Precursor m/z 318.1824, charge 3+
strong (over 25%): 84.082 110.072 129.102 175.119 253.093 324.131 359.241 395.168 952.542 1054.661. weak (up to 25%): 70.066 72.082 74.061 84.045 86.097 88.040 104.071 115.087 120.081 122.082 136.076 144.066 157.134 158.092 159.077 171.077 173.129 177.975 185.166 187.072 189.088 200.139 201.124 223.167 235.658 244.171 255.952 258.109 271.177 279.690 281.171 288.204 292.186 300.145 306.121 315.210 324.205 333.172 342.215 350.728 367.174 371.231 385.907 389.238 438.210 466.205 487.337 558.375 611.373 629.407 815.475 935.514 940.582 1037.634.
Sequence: HDAAAKALR (near certain)
Explained intensity: 55% | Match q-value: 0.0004 | From protein: Double-stranded RNA-binding protein Staufen homolog 1 (STAU1, O95793) | Protein's organism: Homo sapiens | Measured neutral mass: 951.525 Da
Peak assignments: 84.082 = immonium K-NH3, 86.097 = immonium L/I, 88.040 = immonium D, 110.072 = immonium H, 158.092 = y1-NH3, 159.077 = int. DA-CO, 175.119 = y1, 187.072 = int. DA, 200.139 = int. AK, 235.658 = y4-NH3^2, 244.171 = y4^2, 253.093 = b2, 258.109 = int. DAA, 271.177 = y2-NH3, 279.690 = y5^2, 288.204 = y2, 306.121 = b3-H2O, 315.210 = y6^2, 324.131 = b3, 333.172 = b7^2, 342.215 = y3-NH3, 350.728 = y7^2, 359.241 = y3, 367.174 = a4, 395.168 = b4, 438.210 = a5, 466.205 = b5, 487.337 = y4, 558.375 = y5, 629.407 = y6, 815.475 = y8

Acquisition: Biological source: Homo sapiens. Sample conditions: extract: MHC class I immunoprecipitated peptides. The peptides were measured without protease digestion. The experiment used orbitrap as its mass spectrometer.